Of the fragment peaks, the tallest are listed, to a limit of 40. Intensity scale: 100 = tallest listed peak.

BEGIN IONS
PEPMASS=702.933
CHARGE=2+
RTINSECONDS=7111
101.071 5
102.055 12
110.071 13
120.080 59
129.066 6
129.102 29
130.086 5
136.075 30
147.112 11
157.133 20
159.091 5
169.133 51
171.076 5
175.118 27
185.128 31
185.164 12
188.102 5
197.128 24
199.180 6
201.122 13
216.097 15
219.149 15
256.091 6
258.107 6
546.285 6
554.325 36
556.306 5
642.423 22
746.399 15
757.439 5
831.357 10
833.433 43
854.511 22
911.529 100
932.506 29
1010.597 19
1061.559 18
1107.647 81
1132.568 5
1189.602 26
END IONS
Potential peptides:
* LAIPVGPDQLLLR - very strong
PTMs: none | Molecular formula: C65H113N17O17 | Monoisotopic mass: 1403.8500 Da | Intensity explained: 51% | Bond coverage: 7 of 12 | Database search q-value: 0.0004 | Neutral mass: 1403.851 Da | Residues whose order the peaks leave open: L1-A2, P7-D8, Q9-L12
Fragment annotation:
imm. Q 101.071
a2 157.133
internal-PV-CO 169.133
y1 175.118
b2 185.128
internal-PV 197.128
y10^2 554.325
y5 642.423
y7 854.511
y8 911.529
y9 1010.597
y10 1107.647

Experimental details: Sample: Mytilus edulis. Sample details: material: digestive gland mitochondria; extract: phosphoprotein enrichment; treatment: normoxic control. enzyme=trypsin. MS used: Q Exactive.